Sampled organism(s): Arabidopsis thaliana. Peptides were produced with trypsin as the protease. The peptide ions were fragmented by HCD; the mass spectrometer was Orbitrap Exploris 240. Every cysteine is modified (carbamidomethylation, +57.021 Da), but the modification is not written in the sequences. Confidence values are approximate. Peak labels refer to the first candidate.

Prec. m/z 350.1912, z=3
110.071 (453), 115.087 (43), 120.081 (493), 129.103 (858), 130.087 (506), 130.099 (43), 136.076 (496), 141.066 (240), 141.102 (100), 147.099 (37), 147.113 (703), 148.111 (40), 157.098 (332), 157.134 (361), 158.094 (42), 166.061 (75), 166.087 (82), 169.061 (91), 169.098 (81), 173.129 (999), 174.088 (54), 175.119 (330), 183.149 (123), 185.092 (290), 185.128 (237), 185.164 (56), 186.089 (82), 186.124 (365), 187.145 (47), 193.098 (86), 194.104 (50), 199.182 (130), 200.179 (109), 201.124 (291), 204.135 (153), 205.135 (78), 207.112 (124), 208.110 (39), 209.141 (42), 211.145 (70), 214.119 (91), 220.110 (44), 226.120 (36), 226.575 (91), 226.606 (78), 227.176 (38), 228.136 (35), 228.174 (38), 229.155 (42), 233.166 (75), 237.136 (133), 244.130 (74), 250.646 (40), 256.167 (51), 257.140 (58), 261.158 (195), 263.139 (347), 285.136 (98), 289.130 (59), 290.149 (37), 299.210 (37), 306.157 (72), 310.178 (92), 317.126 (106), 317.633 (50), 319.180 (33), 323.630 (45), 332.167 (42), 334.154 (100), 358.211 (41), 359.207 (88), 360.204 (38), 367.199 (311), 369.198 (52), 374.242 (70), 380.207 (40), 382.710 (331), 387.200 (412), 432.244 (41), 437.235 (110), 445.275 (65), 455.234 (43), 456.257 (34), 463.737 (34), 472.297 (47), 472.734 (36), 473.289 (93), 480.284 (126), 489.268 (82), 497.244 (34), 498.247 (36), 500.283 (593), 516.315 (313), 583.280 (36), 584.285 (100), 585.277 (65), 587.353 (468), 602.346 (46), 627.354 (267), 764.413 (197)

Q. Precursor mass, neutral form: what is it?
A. Take the m/z, subtract 1.00728, multiply what remains by 3, and you get 1047.552 Da.

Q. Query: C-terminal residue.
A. It is lysine (K).

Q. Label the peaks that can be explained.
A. 110.071 [Imm-H], 120.081 [Imm-F], 129.103 [y1-H2O], 130.087 [y1-NH3], 136.076 [Imm-Y], 147.113 [y1], 158.094 [a2], 169.061 [b2-NH3], 186.089 [b2], 310.178 [y2], 367.199 [y3], 382.710 [y6++], 432.244 [y7++], 480.284 [y4], 489.268 [y8++], 498.247 [internal NVHF], 627.354 [y5], 764.413 [y6]

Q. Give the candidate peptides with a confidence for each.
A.
* ANVHFIGYK (prob. 0.99)

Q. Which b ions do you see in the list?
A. b2.

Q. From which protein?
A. Histone deacetylase HDT2 (HDT2, Q56WH4), residues 84 to 92; number of other genes with the same peptide: 1.

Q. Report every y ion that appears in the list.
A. y1, y2, y3, y4, y5, y6, y7 and y8.

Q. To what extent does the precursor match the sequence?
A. theoretical_mz=350.1907; error=+1.5 ppm.